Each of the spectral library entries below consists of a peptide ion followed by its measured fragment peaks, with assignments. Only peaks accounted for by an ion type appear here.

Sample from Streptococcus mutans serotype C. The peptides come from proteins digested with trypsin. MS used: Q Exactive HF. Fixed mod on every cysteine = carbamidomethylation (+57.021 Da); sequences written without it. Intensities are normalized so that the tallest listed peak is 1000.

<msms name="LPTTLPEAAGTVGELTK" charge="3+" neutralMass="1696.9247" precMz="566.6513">
<mass>129.10 130.09 147.11 211.14 248.16 282.14 300.15 361.24 393.72 395.23 413.24 498.33 508.31 526.32 547.31 646.37 747.42 752.42 804.45 805.44 823.46 857.47 875.47</mass>
<rel_int>824 114 305 82 300 138 80 259 113 312 342 134 129 460 1000 395 89 315 590 279 282 132 118</rel_int>
<label>"y1-H2O" "y1-NH3" "y1" "b2" "y2" "int. PTT-H2O" "int. PTT" "y3" "y8-H2O 2+" "b4-H2O" "b4" "a5" "b5-H2O" "b5" "y5" "y6" "y7" "b7" "y8" "b8-H2O" "b8" "y9-H2O" "y9"</label>
</msms>
P(correct): 99%

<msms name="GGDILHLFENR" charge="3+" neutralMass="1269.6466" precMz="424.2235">
<mass>88.04 110.07 112.09 115.05 120.08 129.11 145.06 158.09 173.06 175.12 201.12 223.16 229.12 230.08 233.17 251.15 261.16 272.14 289.16 297.16 364.23 408.21 418.20 464.75 479.26 512.79 521.29 548.25 565.27 678.36 815.42 928.49</mass>
<rel_int>54 659 54 505 210 29 44 130 98 278 446 251 118 132 50 493 29 36 264 29 194 561 174 289 95 31 545 38 709 1000 423 115</rel_int>
<label>"D immonium" "H immonium" "R-NH3 immonium" "b2" "F immonium" "R immonium" "int. GD-CO" "y1-NH3" "int. GD" "y1" "int. DI-CO" "int. LH-CO" "int. DI" "b3" "int. LF-CO" "int. LH" "int. LF" "y2-NH3" "y2" "b6 2+" "int. ILH" "y6 2+" "y3" "y7 2+" "int. DILH" "y8-NH3 2+" "y8 2+" "y4-NH3" "y4" "y5" "y6" "y7"</label>
</msms>
P(correct): 99%

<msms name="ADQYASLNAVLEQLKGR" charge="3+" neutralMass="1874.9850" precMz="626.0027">
<mass>136.08 159.08 173.13 175.12 187.07 201.12 228.13 232.14 315.13 315.17 386.20 473.32 507.31 564.33 601.38 664.38 730.42 843.51 942.57 1013.60 1127.65</mass>
<rel_int>1000 126 111 218 196 129 71 76 230 90 93 72 73 89 110 99 286 679 342 281 364</rel_int>
<label>"Y immonium" "a2" "int. SL-CO" "y1" "b2" "int. SL" "int. LN" "y2" "b3" "int. SLN" "int. ASLN" "y4" "y9 2+" "y10 2+" "y5" "y12 2+" "y6" "y7" "y8" "y9" "y10"</label>
</msms>
P(correct): 99%